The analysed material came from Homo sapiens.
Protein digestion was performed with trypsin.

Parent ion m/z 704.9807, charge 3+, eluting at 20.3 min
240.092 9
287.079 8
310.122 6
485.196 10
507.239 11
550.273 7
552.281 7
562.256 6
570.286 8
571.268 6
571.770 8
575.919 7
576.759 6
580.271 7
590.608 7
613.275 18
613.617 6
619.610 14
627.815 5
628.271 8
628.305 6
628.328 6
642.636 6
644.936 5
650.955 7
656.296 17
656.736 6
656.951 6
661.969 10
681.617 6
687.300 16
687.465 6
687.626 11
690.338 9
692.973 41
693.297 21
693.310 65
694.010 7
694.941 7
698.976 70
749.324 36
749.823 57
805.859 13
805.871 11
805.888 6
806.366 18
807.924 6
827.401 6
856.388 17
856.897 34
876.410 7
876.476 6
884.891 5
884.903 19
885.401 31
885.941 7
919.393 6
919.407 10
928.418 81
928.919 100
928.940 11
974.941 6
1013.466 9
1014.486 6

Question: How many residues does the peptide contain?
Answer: 17 residues in total.

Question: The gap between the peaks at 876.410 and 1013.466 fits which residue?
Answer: gap=137.056; residue=histidine (H); residue mass=137.059

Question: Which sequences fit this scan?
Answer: EQSGTIY[Phospho]LQHADEEREK
Estimated confidence: very strong, 99%

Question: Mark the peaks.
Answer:
690.338,y5
876.410,y7
1013.466,y8
507.239,y8 2+
571.268,y9 2+
627.815,y10 2+
749.324,y11 2+
805.859,y12 2+
856.388,y13 2+
884.903,y14 2+
928.418,y15 2+
661.969,y16 3+
919.393,b15 2+
562.256,y9-H2O 2+
919.407,y15-H2O 2+
485.196,b5-H2O
698.976,precursor-H2O 3+
571.770,y9 2+ iso1
749.823,y11 2+ iso1
806.366,y12 2+ iso1
856.897,y13 2+ iso1
885.401,y14 2+ iso1
928.919,y15 2+ iso1